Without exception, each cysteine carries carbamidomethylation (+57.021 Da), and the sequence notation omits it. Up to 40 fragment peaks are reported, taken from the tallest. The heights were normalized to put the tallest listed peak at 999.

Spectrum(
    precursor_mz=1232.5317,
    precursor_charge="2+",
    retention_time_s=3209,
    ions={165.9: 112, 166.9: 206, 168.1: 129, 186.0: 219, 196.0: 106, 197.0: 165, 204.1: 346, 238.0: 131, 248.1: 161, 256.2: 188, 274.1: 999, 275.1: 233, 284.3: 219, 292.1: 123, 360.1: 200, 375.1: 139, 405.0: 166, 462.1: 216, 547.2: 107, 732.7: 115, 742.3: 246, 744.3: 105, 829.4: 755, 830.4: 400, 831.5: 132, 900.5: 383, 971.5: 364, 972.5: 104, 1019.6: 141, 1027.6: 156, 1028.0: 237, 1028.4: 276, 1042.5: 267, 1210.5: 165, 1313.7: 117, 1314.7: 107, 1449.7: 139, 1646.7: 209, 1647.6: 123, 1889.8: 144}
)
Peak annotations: 360.1 (y3), 829.4 (y7), 900.5 (y8), 971.5 (y9), 1042.5 (y10), 744.3 (y14++), 1646.7 (y15), 1889.8 (y17), 248.1 (b2), 462.1 (b4), 547.2 (a5), 830.4 (y7 13C), 972.5 (y9 13C), 1647.6 (y15 13C)
What it could be:
#1 SCVDINECDEAEAAAPLCVNAR - 0.99
Molecular formula: C97H158N30O39S3
Precursor mass error: +1.0 ppm
Matched intensity: 40%
Backbone bonds with an ion: 10 of 21
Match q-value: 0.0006
Neutral mass: 2463.049 Da
Termini: one end was not made by the enzyme
Order taken from the database: S1-C2, V3-D4, N6-E7, D9-E12, P16-V19, N20-R22

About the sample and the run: The protease here was trypsin. How were the ions fragmented? By HCD. Fragment tolerance: 0.5 m/z.